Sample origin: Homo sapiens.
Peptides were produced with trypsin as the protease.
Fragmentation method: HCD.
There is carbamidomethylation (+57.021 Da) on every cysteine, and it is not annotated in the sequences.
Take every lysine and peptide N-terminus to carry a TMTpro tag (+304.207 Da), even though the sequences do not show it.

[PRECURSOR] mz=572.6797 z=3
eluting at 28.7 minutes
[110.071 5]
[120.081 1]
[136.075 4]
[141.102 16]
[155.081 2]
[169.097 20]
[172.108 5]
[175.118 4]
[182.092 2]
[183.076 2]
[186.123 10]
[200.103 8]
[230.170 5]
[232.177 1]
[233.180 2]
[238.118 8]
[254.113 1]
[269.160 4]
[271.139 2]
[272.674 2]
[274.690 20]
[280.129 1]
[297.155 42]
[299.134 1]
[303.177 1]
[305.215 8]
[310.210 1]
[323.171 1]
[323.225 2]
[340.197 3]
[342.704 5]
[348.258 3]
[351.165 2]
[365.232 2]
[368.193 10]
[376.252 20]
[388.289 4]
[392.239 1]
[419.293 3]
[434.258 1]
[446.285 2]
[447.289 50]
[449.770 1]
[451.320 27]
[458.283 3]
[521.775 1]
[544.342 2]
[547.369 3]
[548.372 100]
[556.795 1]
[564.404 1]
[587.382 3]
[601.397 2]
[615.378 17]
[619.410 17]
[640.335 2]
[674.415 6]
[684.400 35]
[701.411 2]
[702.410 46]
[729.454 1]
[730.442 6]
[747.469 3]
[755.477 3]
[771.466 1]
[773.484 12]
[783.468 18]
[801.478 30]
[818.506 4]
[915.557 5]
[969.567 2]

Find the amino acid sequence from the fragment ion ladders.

The precursor ion (m/z 572.6797, charge 3+) has a neutral mass of 1715.017 Da.

y series, read from the C-terminus, beginning at water plus a proton (19.018):
y1 451.320: +432.302 = K(+304.21)
y2 548.372: +97.052 = P
y3 619.410: +71.038 = A
y4 747.469: +128.059 = Q
y5 818.506: +71.037 = A
y6 915.557: +97.051 = P
Gap from the last y ion to MH+: 800.47 = a gap, left open

b series | from N-terminus | start H+ (1.007):
b1 376.252: +375.245 = A with the terminal +304.21
b2 447.289: +71.037 = A
b3 544.342: +97.053 = P
b4 615.378: +71.036 = A
b5 702.410: +87.032 = S
b6 801.478: +99.068 = V
b8 969.567: +168.089 = possibly A + P

The match is AAPASVPAQAPK (calculated mass 1715.023 Da).

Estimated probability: 99%
Interpreted peaks: {"141.102": "int(AP-CO)", "169.097": "int(AP)", "172.108": "int(AQ-CO)", "200.103": "int(AQ)", "271.139": "int(AQA)", "274.690": "y2 2+", "297.155": "int(PAQ)", "305.215": "cleaved tag", "310.210": "y3 2+", "348.258": "a1", "368.193": "int(PAQA)", "376.252": "b1", "419.293": "a2", "447.289": "b2", "449.770": "y6-NH3 2+", "451.320": "y1", "458.283": "y6 2+", "544.342": "b3", "548.372": "y2", "587.382": "a4", "601.397": "y3-H2O", "615.378": "b4", "619.410": "y3", "674.415": "a5", "684.400": "b5-H2O", "702.410": "b5", "729.454": "y4-H2O", "730.442": "y4-NH3", "747.469": "y4", "773.484": "a6", "783.468": "b6-H2O", "801.478": "b6", "818.506": "y5", "915.557": "y6", "969.567": "b8"}